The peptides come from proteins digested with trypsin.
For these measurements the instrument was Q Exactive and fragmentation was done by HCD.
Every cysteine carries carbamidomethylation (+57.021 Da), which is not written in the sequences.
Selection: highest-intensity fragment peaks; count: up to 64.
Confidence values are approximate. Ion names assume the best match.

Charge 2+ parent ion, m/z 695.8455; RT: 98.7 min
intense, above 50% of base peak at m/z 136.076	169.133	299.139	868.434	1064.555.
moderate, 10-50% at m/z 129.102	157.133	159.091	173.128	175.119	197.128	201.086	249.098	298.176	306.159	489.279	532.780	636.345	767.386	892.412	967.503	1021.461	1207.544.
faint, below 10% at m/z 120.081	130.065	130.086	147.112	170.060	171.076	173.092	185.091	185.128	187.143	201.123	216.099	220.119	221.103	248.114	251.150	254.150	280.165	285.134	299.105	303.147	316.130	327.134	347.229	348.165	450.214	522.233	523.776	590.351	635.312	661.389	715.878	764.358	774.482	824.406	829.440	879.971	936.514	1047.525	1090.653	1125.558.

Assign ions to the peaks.
m/z 175.119: y1 +R
m/z 489.279: y4 +SQV
m/z 636.345: y5 +F
m/z 767.386: y6 +M
m/z 868.434: y7 +T
m/z 967.503: y8 +V
m/z 1064.555: y9 +P
m/z 532.780: y9++
m/z 327.134: b2 +YY
m/z 1047.525: y9-NH3
m/z 523.776: y9-H2O++
m/z 299.139: a2
m/z 169.133: internal PV-CO
m/z 173.128: internal VT-CO
m/z 197.128: internal PV
m/z 201.123: internal VT
m/z 216.099: internal SQ
m/z 280.165: internal PVT-H2O
m/z 298.176: internal PVT
m/z 120.081: Imm-F
m/z 136.076: Imm-Y

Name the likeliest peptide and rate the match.
YYPVTMFSQVR
Assignment confidence: 0.99